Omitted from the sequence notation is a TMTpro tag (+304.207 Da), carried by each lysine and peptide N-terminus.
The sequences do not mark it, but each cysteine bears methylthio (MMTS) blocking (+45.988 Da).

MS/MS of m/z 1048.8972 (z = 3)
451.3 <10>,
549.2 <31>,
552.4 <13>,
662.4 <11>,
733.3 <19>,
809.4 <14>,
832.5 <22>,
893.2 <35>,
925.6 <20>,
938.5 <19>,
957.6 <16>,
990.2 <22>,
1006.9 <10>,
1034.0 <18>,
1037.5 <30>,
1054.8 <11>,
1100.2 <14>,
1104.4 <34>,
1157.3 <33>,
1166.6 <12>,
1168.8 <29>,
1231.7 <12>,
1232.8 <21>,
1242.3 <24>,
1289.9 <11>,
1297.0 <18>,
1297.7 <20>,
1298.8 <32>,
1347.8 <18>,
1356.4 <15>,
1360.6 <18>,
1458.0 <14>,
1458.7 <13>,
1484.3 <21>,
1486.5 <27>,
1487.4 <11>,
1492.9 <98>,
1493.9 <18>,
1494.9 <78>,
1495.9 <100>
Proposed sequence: EDIAVNGEVEGKEEVEQETK, probability 99%
PTMs: only the fixed ones; Molecular formula: C116[13C]21H225N27[15N]6O49; Error: +1.3 ppm; Bond coverage: 17 of 19; Source protein: Neurofilament medium polypeptide (NEFM, P07197); Position in protein: 798-817; Precursor neutral mass: 3143.670 Da
Peak labels:
451.3 <10> (y1),
549.2 <31> (b2),
552.4 <13> (y2),
662.4 <11> (b3),
733.3 <19> (b4),
809.4 <14> (y4),
832.5 <22> (b5),
893.2 <35> (y10²⁺),
925.6 <20> (b12²⁺),
938.5 <19> (y5),
957.6 <16> (y11²⁺),
990.2 <22> (b13²⁺),
1006.9 <10> (y12²⁺),
1034.0 <18> (unknown),
1037.5 <30> (y6),
1054.8 <11> (b14²⁺),
1100.2 <14> (y14²⁺),
1104.4 <34> (b15²⁺),
1157.3 <33> (y15²⁺),
1166.6 <12> (y7),
1168.8 <29> (b16²⁺),
1231.7 <12> (b9),
1232.8 <21> (b17²⁺),
1242.3 <24> (y17²⁺),
1289.9 <11> (unknown),
1297.0 <18> (b18²⁺),
1297.7 <20> (unknown),
1298.8 <32> (y18²⁺),
1347.8 <18> (b19²⁺),
1356.4 <15> (y19²⁺),
1360.6 <18> (b10),
1458.0 <14> (unknown),
1458.7 <13> (unknown),
1484.3 <21> (unknown),
1486.5 <27> (unknown),
1487.4 <11> (unknown),
1492.9 <98> (unknown),
1493.9 <18> (unknown),
1494.9 <78> (unknown),
1495.9 <100> (unknown)

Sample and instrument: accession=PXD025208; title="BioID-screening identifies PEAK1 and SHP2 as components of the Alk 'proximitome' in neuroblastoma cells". The sample is from Homo sapiens. The sample: strain: neuroblastoma cell line expressing inducible ALK-BirA*; material: cells; extract: streptavidin pull-down of biotinylated proteins. Proteins were cut into peptides with trypsin. Fragment spectra were generated by CID and measured on Orbitrap Fusion Lumos. Fragments were measured at unit resolution, so match them within 0.5 m/z.